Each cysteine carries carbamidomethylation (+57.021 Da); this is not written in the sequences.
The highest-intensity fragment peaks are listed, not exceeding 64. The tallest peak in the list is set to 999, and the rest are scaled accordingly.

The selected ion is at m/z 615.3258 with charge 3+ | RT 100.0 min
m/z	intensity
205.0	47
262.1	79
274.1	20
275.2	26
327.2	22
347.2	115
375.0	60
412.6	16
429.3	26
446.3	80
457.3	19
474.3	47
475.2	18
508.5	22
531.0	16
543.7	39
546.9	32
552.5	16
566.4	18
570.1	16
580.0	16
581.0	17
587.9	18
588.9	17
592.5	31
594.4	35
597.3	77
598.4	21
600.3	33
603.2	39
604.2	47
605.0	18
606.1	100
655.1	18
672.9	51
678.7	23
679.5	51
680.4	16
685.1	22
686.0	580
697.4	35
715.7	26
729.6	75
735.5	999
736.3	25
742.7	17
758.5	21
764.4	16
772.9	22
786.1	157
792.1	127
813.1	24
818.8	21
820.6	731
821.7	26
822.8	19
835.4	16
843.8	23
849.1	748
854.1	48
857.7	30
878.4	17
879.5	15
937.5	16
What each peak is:
275.2  y2
546.9  y10++
604.2  y11++
686.0  y12++
735.5  y13++
792.1  y14++
820.6  y15++
849.1  y16++
205.0  b2
262.1  b3
474.3  b5
347.2  a4
446.3  a5
475.2  b5 M+1
Hits:
- FGGLVYDTLGFNAVDKK, almost certain
Calculated monoisotopic mass: 1842.9516 Da; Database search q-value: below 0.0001; Observed mass: 1842.956 Da; Order not shown by the fragments: T8-D15

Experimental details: Sample from Staphylococcus aureus subsp. aureus str. Newman. Proteolysis was carried out with trypsin. Note that fragmentation was by CID. Low-resolution MS/MS; allow 0.5 m/z on fragment masses.